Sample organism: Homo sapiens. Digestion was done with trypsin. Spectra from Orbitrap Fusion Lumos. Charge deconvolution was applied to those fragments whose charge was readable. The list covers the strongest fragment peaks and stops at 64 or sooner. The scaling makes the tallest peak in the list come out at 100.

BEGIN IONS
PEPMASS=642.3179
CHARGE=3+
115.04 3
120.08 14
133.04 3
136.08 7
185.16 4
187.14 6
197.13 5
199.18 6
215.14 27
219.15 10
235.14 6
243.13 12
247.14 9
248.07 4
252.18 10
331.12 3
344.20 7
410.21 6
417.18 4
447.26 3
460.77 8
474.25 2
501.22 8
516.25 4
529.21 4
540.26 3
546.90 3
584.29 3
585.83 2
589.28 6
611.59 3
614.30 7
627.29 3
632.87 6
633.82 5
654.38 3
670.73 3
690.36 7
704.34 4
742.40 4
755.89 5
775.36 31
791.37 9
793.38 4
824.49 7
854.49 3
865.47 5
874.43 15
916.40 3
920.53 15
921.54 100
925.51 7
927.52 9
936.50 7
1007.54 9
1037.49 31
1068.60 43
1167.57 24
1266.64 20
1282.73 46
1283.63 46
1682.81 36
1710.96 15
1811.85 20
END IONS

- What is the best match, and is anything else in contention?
  IEGDMIVC(+57.02)AAYAHELPK(+8.01)
Confidence: 99%

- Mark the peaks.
  Imm-C(cam) (133.04) | Imm-Y (136.08) | a2 (215.14) | b2 (243.13) | y2 (252.18) | internal MIV (344.20) | internal GDMI (417.18) | y10(2+) (584.29) | y11(2+) (633.82) | y12(2+) (690.36) | y13(2+) (755.89) | y7 (865.47) | y8 (936.50) | y9 (1007.54) | y10 (1167.57) | y11 (1266.64) | y15 (1682.81) | y16 (1811.85)

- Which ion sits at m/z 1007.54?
  m/z: 1007.54 | Ion: y9 | Description: the last 9 residues (AAYAHELPK), charge 1+

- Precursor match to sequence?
  Taking 642.3177 as the calculated m/z, the error equals +0.2 ppm.